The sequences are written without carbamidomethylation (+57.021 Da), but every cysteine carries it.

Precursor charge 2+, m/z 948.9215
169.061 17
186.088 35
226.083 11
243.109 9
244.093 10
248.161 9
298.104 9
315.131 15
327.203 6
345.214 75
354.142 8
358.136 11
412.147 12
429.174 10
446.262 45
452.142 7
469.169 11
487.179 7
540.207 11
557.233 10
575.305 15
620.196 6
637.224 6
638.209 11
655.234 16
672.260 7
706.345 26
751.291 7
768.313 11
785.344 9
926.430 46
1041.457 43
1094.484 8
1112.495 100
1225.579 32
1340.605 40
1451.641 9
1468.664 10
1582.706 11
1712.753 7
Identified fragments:
248.161  y2+
345.214  y3+
446.262  y4+
575.305  y5+
706.345  y6+
926.430  y8+
1041.457  y9+
1112.495  y10+
1225.579  y11+
1340.605  y12+
1468.664  y13+
1582.706  y14+
186.088  b2+
315.131  b3+
429.174  b4+
557.233  b5+
672.260  b6+
785.344  b7+
327.203  y3-H2O+
1094.484  y10-H2O+
1451.641  y13-NH3+
169.061  b2-NH3+
298.104  b3-NH3+
412.147  b4-NH3+
540.207  b5-NH3+
655.234  b6-NH3+
768.313  b7-NH3+
226.083  int(EN-H2O)
243.109  int(NQ)
244.093  int(EN)
358.136  int(NQD)
487.179  int(ENQD)
Call: GQENQDIADGYMETPTK
Confidence in the match: 99%
Other candidates: none
Chemical formula: C78H121N21O32S; Error: +4.1 ppm; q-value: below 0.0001; Order not fixed by the main ion series: G1-Q2, G10-Y11, T16-K17

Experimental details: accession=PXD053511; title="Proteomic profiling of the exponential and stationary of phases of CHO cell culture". The sample originates from Cricetulus griseus. Sample conditions: strain: CHO-K1GS (non-antibody producing); material: cell pellet; medium: CD FortiCHO with 4 mM L-glutamine; treatment: cycloheximide before harvest; dose: 100 µg/ml for 5 min; time: 96 h (exponential phase). Proteolysis was carried out with trypsin. Instrument: Orbitrap Eclipse; fragmentation: HCD.